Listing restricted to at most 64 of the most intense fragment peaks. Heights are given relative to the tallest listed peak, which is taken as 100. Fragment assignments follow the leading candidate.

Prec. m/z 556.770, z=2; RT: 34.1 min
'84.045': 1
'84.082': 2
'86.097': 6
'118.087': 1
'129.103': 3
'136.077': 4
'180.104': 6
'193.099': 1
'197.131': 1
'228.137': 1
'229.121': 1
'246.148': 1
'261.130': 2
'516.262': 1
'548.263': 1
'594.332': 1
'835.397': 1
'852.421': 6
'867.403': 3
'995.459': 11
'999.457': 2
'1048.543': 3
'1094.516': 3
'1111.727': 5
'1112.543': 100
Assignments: 84.045 (imm E-H2O), 84.082 (imm K-NH3), 86.097 (imm L/I), 118.087 (y1), 136.077 (imm Y), 197.131 (b2-CH4SO), 228.137 (y2-H2O), 229.121 (y2-NH3), 246.148 (y2), 261.130 (b2), 548.263 (precursor-NH3²⁺), 594.332 (y5), 835.397 (y7-NH3), 852.421 (y7), 867.403 (b7), 995.459 (b8), 999.457 (y8), 1112.543 (precursor)
Candidate sequences:
#1 LM[Oxidation]EEKGYQV	99%
Modifications: oxidation on M2 | Formula: C48H77N11O17S | Theoretical neutral mass: 1111.5220 Da | Bonds covered: 5 of 8 | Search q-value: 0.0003 | From protein: E3 ubiquitin-protein ligase RBBP6 (RBBP6, Q7Z6E9) | Protein positions: 458-466 | Taxon: Homo sapiens

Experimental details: The sample comes from Homo sapiens. Conditions of this sample: run type: fraction series; strain: SK-N-MC expressing HLA-A*02:01; material: cells; health: Ewing sarcoma; treatment: untreated; extract: HLA class I peptides (bb7.2 immunoprecipitation); fraction: 5. Proteolytic digestion was not part of the sample preparation. Instrument used: Orbitrap Fusion.